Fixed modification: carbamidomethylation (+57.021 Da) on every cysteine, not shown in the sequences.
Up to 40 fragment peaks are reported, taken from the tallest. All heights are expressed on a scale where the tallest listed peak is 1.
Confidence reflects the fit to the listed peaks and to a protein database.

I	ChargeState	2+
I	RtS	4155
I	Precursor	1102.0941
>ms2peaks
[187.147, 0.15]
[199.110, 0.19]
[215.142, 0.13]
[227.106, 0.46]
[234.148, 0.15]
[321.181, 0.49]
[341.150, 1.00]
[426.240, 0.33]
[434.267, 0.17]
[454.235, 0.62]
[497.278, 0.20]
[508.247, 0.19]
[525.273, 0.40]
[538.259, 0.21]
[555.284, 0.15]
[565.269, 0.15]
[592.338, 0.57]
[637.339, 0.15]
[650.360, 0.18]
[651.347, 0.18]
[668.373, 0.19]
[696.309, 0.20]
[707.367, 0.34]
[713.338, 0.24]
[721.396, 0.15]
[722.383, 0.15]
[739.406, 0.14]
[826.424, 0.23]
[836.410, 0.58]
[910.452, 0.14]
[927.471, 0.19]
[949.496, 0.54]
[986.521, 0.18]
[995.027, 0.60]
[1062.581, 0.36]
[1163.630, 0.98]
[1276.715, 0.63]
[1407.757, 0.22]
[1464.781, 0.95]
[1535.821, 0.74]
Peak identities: 234.148: y_2 +SK | 321.181: y_3 +S | 434.267: y_4 +I | 592.338: y_6 +GT | 707.367: y_7 +D | 836.410: y_8 +E | 949.496: y_9 +I | 1062.581: y_10 +L | 1163.630: y_11 +T | 1276.715: y_12 +I | 1407.757: y_13 +M | 1464.781: y_14 +G | 1535.821: y_15 +A | 995.027: y_19++ | 215.142: b_2 +LT | 555.284: b_5 +PEN | 668.373: b_6 +L | 739.406: b_7 +A | 927.471: b_9 +GM | 986.521: y_19-NH3++ | 538.259: b_5-NH3 | 650.360: b_6-H2O | 651.347: b_6-NH3 | 721.396: b_7-H2O | 722.383: b_7-NH3 | 910.452: b_9-NH3 | 187.147: a_2 | 199.110: int. TP | 227.106: int. PE | 341.150: int. PEN | 454.235: int. PENL | 525.273: int. PENLA
Candidate: LTPENLAGMITLIEDGTISSK - near certain
Mods: none
Precursor mass error: +12.8 ppm
Bond coverage: 15 of 20
Organism: Carnobacterium maltaromaticum
Order not fixed by the main ion series: L1-T2, P3-N5, G16-T17, S20-K21

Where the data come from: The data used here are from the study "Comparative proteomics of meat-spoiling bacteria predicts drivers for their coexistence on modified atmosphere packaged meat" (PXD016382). Sample conditions: material: bacterial cells; medium: meat simulation medium; time: exponential growth phase. The protease here was trypsin. Note that the data were acquired on Q Exactive HF-X with HCD fragmentation.